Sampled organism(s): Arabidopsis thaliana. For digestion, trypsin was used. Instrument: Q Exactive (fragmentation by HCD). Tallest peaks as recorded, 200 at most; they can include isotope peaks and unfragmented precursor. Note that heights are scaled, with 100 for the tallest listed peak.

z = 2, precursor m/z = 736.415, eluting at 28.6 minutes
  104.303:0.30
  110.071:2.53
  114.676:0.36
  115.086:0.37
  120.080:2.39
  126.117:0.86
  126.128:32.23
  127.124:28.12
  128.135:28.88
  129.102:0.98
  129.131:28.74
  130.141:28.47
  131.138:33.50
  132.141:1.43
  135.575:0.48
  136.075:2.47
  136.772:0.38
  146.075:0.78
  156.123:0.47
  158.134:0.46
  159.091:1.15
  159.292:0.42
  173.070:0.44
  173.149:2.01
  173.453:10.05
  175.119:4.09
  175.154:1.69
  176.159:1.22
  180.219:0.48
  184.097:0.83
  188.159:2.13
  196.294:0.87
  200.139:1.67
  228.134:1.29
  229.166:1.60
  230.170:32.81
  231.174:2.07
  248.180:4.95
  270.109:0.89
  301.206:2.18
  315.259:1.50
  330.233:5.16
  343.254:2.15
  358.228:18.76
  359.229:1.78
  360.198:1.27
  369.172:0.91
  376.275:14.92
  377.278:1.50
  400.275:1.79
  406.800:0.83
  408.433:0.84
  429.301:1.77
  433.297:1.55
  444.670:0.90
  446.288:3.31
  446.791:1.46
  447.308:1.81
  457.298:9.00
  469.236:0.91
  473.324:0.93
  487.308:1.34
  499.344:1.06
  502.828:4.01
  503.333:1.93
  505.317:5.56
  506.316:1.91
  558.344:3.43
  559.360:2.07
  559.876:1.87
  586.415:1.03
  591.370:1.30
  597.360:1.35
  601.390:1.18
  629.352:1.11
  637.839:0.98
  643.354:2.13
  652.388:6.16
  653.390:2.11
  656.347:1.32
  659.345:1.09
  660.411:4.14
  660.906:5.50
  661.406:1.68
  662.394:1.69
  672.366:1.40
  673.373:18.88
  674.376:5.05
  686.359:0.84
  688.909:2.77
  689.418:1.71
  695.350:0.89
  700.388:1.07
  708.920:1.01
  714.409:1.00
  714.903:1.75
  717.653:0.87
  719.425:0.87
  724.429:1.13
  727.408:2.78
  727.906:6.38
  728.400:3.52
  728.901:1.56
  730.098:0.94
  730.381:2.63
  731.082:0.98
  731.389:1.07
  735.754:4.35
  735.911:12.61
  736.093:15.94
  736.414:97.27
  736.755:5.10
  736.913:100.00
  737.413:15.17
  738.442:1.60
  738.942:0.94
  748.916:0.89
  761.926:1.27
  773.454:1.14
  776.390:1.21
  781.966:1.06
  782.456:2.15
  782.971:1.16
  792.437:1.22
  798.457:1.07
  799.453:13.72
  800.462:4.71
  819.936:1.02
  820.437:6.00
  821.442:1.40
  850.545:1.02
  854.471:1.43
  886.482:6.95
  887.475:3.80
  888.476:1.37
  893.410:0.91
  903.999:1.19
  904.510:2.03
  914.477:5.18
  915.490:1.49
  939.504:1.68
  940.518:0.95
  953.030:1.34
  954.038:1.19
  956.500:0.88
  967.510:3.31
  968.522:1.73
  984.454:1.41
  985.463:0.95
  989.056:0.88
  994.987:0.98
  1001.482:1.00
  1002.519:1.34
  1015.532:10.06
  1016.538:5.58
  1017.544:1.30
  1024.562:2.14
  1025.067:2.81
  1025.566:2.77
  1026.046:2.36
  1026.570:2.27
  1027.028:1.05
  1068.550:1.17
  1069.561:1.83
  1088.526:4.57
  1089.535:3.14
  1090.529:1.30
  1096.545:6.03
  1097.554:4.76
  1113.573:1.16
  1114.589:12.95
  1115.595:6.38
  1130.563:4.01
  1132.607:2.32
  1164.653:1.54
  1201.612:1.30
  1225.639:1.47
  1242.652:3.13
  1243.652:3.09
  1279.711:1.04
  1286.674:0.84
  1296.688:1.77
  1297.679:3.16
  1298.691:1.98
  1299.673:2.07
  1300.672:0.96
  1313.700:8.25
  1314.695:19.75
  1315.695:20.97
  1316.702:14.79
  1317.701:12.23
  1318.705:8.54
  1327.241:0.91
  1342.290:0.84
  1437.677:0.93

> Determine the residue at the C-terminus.
Lysine (K)

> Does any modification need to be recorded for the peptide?
Yes. Mods: a TMT 6/10/11-plex tag on the N-terminus and a TMT 6/10/11-plex tag on K8.

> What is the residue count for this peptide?
Peptide length = 8 residues.

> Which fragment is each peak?
736.91 (prec²⁺ 13C); 736.41 (prec²⁺); 131.14 (tag reporter); 230.17 (intact tag); 126.13 (tag reporter); 128.14 (tag reporter); 129.13 (tag reporter); 130.14 (tag reporter); 127.12 (tag reporter); 673.37 (b4); 358.23 (b1); 737.41 (prec²⁺ 13C2); 376.28 (y1); 799.45 (y4); 1114.59 (y7); 1015.53 (y6); 457.30 (b2); 727.91 (prec-NH3²⁺); 1115.60 (y7 13C); 652.39 (y3); 1096.55 (b7); 820.44 (b5); 1016.54 (y6 13C); 505.32 (y2); 914.48 (y5); 330.23 (a1); 674.38 (b4 13C); 1097.55 (b7 13C); 800.46 (y4 13C); 558.34 (b3); 967.51 (b6); 727.41 (prec-H2O²⁺); 120.08 (imm. F); 653.39 (y3 13C); 231.17 (intact tag 13C); 506.32 (y2 13C); 359.23 (b1 13C); 429.30 (a2); 377.28 (y1 13C); 132.14 (tag reporter 13C); 821.44 (b5 13C); 487.31 (y2-H2O); 656.35 (b4-NH3); 1017.54 (y6 13C2); 1068.55 (a7); 126.12 (tag reporter)

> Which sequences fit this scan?
[TMT6plex]-QVTDFFEK[TMT6plex], probability 99%

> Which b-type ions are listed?
b1, b2, b3, b4, b5, b6 and b7.

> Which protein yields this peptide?
Small ribosomal subunit protein mL104 (rPPR9) (PNM1, Q9FME4), residues 193 to 200.